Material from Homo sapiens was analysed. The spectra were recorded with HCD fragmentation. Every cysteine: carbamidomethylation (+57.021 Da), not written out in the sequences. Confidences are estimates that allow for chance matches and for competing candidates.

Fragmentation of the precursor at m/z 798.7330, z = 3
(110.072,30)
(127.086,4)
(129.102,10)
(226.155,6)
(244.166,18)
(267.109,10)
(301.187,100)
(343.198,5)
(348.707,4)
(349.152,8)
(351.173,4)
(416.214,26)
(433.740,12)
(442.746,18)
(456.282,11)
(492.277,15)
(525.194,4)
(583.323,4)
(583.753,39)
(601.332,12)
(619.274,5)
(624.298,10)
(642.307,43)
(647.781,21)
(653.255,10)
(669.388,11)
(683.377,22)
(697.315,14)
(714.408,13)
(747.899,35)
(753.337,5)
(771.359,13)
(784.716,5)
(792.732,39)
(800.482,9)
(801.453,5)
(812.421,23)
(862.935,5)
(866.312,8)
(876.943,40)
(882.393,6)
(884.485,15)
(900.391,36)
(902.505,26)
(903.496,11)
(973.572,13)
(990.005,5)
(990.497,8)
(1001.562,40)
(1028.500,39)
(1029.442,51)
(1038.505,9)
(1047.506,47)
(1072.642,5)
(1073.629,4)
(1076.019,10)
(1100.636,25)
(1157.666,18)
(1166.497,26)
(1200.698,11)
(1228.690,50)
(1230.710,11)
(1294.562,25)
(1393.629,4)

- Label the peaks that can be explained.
  244.166 -> y2, 301.187 -> y3, 416.214 -> y4, 642.307 -> y6, 771.359 -> y7, 900.391 -> y8, 1029.442 -> y9, 1166.497 -> y10, 583.753 -> y10^2, 619.274 -> y11^2, 1294.562 -> y12, 647.781 -> y12^2, 1393.629 -> y13, 697.315 -> y13^2, 601.332 -> b5, 714.408 -> b6, 801.453 -> b7, 902.505 -> b8, 1001.562 -> b9, 1100.636 -> b10, 1157.666 -> b11, 1228.690 -> b12, 683.377 -> b13^2, 747.899 -> b14^2, 812.421 -> b15^2, 876.943 -> b16^2, 990.005 -> b18^2, 1047.506 -> b19^2, 1076.019 -> b20^2, 129.102 -> y1-18, 226.155 -> y2-18, 624.298 -> y6-18, 753.337 -> y7-18, 882.393 -> y8-18, 127.086 -> b2-17^2, 583.323 -> b5-18, 348.707 -> b6-18^2, 884.485 -> b8-18, 442.746 -> b8-18^2, 492.277 -> b9-18^2, 1038.505 -> b19-18^2, 973.572 -> a9, 1072.642 -> a10, 1200.698 -> a12, 792.732 -> parent-18^3, 267.109 -> int(HE), 525.194 -> int(HEEE), 110.072 -> Imm-H

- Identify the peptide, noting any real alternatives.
    RLETTISTVVGAHEEEPEDGPK, probability 0.99

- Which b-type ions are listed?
  b5, b6, b7, b8, b9, b10, b11, b12, b13, b14, b15, b16, b18, b19 and b20.

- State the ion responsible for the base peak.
  Ion y3 is the peak at m/z 301.187: the last 3 residues (GPK), charge 1+.

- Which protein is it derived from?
  Substance-P receptor (TACR1, P25103), residues 353 to 374.